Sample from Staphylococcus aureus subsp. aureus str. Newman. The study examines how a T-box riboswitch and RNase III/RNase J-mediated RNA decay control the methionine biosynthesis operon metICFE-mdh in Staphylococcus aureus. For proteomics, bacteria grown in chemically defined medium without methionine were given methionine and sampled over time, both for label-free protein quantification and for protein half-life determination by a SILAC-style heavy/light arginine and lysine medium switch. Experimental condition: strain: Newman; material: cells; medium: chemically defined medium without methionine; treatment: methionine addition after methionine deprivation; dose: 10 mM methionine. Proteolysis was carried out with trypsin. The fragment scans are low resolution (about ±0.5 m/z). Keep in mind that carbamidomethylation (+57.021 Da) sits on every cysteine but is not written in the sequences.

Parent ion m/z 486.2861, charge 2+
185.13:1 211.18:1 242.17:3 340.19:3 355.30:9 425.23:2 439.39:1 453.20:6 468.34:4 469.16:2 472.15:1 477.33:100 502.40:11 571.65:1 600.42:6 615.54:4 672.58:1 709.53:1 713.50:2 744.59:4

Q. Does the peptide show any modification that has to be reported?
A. Yes, modified as follows: a heavy SILAC label on K8.

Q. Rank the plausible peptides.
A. QVELFLSK[Label:13C(6)15N(2)]
Conf.: 0.99
Also possible: none

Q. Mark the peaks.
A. 242.17 y2, 340.19 b3-NH3, 355.30 y3, 453.20 b4-NH3, 477.33 precursor-H2O++, 502.40 y4, 600.42 b5-NH3, 615.54 y5, 744.59 y6

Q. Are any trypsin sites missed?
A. Zero.

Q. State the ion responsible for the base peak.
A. m/z 477.33 = precursor-H2O++; the whole peptide after loss of water.

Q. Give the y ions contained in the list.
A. y2, y3, y4, y5 and y6.